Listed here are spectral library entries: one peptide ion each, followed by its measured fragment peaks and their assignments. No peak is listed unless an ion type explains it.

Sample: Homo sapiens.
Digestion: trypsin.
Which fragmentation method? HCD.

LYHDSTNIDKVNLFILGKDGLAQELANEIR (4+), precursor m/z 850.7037
110.071	100	immonium H
120.081	85	immonium F
136.076	77	immonium Y
175.119	50	y1
186.124	26	int GK
244.129	23	int DK
249.160	51	a2
253.093	33	int HD
261.160	27	int LF
288.203	58	y2
301.129	12	int YH
374.243	10	int LFI
375.204	28	int NLF
414.211	54	b3
417.246	13	y3
471.255	13	int NIDK
488.286	12	int NLFI
529.241	31	b4
531.289	38	y4
602.325	92	y5
634.820	15	b11-H2O++
643.822	35	b11++
700.844	32	b12++
715.410	91	y6
813.944	67	y15++
844.452	96	y7
870.487	58	y16++
972.512	94	y8
1043.547	99	y9
1057.585	64	y19++
1059.473	69	b9
1107.123	27	y20++
1156.640	13	y10
1187.569	19	b10
1213.655	54	y11
1228.689	16	y22++
1328.680	55	y12
1456.769	12	y13
1513.797	45	y14
1626.893	16	y15
Estimated probability: 0.99

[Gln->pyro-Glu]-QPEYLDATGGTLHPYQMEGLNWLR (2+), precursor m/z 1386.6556
175.119	45	y1
216.098	12	int TGG
288.202	13	y2
338.136	12	b3
473.203	15	a4
501.196	17	b4
614.284	8	b5
729.307	14	b6
800.340	9	b7
936.461	13	y16++
986.983	12	y17++
1013.496	8	y18-H2O++
1022.510	29	y18++
1146.572	11	y9
1366.620	26	b13
1377.648	24	parent-H2O++
1406.687	100	y11
1463.654	8	b14
1543.741	20	y12
Estimated probability: 0.99